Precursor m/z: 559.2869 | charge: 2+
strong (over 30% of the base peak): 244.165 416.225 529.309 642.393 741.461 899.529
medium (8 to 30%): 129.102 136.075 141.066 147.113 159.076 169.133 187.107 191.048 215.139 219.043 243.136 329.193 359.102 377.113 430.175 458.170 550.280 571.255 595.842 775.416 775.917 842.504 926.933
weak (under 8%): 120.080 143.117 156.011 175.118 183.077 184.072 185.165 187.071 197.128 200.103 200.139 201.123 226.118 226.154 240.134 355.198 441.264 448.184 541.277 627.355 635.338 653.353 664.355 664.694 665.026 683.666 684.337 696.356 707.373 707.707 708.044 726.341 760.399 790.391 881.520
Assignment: GC(cm)GTVLLSGPR
P(correct): 0.99
Other possibilities: n/a
Modifications: carboxymethylation on C2; Formula: C46H80N14O16S; Calculated monoisotopic mass: 1116.5597 Da; Mass error: -0.4 ppm; Intensity explained: 58%; Bonds covered: 8 of 10; Residues the ladder does not order: G1-C2, G9-P10
What each peak is:
175.12: y1
329.19: y3
416.23: y4
529.31: y5
642.39: y6
741.46: y7
842.50: y8
899.53: y9
219.04: b2
377.11: b4
881.52: y9-18
441.26: y9-18^2+
359.10: b4-18
458.17: b5-18
571.26: b6-18
684.34: b7-18
191.05: a2
550.28: parent-18^2+
141.07: GT-18 internal
159.08: GT internal
201.12: TV internal
355.20: LSGP internal

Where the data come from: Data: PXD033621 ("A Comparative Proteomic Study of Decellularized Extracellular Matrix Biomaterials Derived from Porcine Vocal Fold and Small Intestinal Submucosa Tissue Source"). Organism: Sus scrofa. Experimental condition: material: vocal fold; treatment: native (not decellularized). Protein cleavage by trypsin. Spectra from Orbitrap Fusion.